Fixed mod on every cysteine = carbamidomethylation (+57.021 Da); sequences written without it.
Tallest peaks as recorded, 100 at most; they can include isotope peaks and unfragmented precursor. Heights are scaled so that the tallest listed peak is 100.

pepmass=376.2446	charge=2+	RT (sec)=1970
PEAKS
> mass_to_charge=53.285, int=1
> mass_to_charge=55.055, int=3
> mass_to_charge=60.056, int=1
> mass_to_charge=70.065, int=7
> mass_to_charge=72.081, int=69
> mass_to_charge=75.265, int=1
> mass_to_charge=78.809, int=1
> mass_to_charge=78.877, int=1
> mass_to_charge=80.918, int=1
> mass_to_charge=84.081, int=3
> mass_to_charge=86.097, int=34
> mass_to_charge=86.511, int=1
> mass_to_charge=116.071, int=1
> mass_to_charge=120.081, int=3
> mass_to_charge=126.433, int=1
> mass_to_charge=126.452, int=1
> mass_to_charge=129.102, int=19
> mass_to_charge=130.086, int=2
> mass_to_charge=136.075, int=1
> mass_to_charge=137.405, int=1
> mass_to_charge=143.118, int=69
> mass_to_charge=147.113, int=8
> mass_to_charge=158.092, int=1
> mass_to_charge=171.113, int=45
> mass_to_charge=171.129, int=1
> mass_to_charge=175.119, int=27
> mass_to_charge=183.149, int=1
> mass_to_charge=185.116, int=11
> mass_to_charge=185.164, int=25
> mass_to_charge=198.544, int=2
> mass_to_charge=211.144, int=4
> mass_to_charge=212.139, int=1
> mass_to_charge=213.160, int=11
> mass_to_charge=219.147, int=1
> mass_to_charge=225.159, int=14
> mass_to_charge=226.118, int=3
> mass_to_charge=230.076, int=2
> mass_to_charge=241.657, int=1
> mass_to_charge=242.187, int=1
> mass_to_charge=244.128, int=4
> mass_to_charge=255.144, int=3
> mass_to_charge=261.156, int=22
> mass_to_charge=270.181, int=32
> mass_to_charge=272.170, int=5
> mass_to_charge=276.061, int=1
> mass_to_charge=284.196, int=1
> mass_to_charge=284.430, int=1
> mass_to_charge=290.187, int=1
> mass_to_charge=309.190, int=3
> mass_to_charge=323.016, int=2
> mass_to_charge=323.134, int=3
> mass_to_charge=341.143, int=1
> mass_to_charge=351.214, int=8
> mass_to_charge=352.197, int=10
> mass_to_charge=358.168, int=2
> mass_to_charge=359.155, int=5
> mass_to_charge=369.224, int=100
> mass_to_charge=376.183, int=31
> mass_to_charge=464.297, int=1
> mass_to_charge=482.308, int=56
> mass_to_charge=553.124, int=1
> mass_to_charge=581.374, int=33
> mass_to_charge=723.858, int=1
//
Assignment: GLVLPPR
Match probability: 0.99
Molecular formula: C35H62N10O8
Monoisotopic mass: 750.4752 Da
Bonds covered: 5 of 6
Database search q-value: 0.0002
Order not fixed by the main ion series: G1-L2
Peaks accounted for:
mz,ion
70.07,imm(P)
72.08,imm(V)
86.10,imm(L/I)
143.12,a2
158.09,y1-NH3
171.11,b2
175.12,y1
183.15,int(LP-CO)
185.16,int(LV-CO)
211.14,int(LP)
213.16,int(LV)
241.66,y4 2+
242.19,a3
255.14,y2-NH3
270.18,b3
272.17,y2
351.21,y3-H2O
352.20,y3-NH3
369.22,y3
464.30,y4-H2O
482.31,y4
581.37,y5

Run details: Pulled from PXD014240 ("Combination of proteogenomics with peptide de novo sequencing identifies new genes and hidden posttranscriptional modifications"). The sample material stems from Sordaria macrospora. The sample: strain: R19027 (wild type); genotype: wild type; genome: PRJNA391581; material: mycelium; time: 7 days; medium: BMM liquid medium; method: trypsin digestion, pH 8. Digested with trypsin.